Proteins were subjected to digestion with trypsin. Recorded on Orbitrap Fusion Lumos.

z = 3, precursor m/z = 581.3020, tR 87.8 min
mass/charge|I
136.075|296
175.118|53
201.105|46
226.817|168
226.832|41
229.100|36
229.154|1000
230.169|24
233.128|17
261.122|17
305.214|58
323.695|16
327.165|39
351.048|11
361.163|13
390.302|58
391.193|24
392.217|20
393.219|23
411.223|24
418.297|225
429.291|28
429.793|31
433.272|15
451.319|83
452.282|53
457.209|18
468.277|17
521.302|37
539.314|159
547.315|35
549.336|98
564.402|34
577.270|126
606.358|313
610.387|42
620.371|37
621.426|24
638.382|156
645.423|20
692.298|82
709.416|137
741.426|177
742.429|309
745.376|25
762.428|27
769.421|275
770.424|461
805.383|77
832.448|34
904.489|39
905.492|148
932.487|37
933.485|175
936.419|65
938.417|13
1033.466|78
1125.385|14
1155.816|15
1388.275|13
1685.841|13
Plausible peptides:
- [TMTpro]-FSVAPMLDWTDR 0.99
Mods: a TMTpro tag on the N-terminus
Elemental formula: C73[13C]7H121N17[15N]2O22S
Precursor error: +0.7 ppm
Share of listed intensity explained: 21%
Measured neutral mass: 1740.884 Da
Labelled peaks: 175.12 [y(1)]; 305.21 [whole tag]; 391.19 [y(3)]; 452.28 [b(1)]; 521.30 [b(2)-H2O]; 539.31 [b(2)]; 577.27 [y(4)]; 610.39 [a(3)]; 620.37 [b(3)-H2O]; 638.38 [b(3)]; 692.30 [y(5)]; 709.42 [b(4)]; 805.38 [y(6)]; 936.42 [y(7)]; 1033.47 [y(8)]